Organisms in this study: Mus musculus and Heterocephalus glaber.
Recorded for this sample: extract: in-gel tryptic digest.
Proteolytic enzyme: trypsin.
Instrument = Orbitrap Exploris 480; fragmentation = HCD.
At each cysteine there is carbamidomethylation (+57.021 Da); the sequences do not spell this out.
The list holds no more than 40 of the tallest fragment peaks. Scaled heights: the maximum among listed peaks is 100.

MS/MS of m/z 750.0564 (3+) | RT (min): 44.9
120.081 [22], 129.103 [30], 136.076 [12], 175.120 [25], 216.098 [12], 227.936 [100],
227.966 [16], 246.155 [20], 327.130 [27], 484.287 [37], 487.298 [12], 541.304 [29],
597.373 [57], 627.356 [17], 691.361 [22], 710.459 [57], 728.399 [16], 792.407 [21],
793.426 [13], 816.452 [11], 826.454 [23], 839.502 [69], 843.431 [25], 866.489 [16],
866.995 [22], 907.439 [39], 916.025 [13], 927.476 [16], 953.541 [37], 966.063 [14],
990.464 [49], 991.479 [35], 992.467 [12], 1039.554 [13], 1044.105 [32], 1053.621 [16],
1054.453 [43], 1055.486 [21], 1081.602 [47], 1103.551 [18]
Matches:
- IRVDILENQLM(+15.99)DTGM(+15.99)QLAR (confidence 99%)
Calculated monoisotopic mass: 2247.1351 Da
Precursor error: +5.4 ppm
Bond coverage: 13 of 18
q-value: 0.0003
Assignments: 175.120 = y1, 246.155 = y2, 487.298 = y4, 691.361 = y6, 792.407 = y7, 907.439 = y8, 1054.453 = y9, 484.287 = b4, 597.373 = b5, 710.459 = b6, 839.502 = b7, 953.541 = b8, 1081.602 = b9, 541.304 = b9^2, 627.356 = y6-CH4SO, 843.431 = y8-CH4SO, 990.464 = y9-CH4SO, 1103.551 = y10-CH4SO